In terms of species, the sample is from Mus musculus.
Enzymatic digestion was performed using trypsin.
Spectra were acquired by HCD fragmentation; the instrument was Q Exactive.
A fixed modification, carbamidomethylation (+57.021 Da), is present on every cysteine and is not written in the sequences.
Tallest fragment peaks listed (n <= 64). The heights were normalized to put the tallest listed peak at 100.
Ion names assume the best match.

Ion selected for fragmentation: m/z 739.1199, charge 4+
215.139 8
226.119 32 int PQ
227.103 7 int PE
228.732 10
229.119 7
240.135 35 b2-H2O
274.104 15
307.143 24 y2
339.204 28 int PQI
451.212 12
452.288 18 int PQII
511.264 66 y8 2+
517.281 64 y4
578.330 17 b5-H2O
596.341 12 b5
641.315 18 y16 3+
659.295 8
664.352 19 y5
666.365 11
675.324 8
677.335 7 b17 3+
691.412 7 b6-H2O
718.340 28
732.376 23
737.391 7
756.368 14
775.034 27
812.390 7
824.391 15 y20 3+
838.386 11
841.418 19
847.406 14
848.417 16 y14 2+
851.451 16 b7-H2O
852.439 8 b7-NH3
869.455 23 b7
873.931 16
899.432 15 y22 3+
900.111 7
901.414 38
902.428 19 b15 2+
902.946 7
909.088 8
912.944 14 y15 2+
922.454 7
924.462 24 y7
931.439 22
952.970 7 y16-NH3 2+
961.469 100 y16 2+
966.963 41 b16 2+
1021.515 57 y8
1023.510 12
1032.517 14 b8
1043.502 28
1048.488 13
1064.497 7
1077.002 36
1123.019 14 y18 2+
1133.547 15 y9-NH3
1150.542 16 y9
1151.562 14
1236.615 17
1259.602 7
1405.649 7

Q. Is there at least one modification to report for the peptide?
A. The answer is no.

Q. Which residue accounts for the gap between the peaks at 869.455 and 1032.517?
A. For a gap of 163.062, the match is tyrosine (Y), with residue mass 163.063.

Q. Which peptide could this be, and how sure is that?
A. EKPQIICYPETGHHIEPPYFPLCK
Probability correct: 90%

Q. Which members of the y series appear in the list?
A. y2, y4, y5, y7, y8, y9, y14, y15, y16, y18, y20 and y22.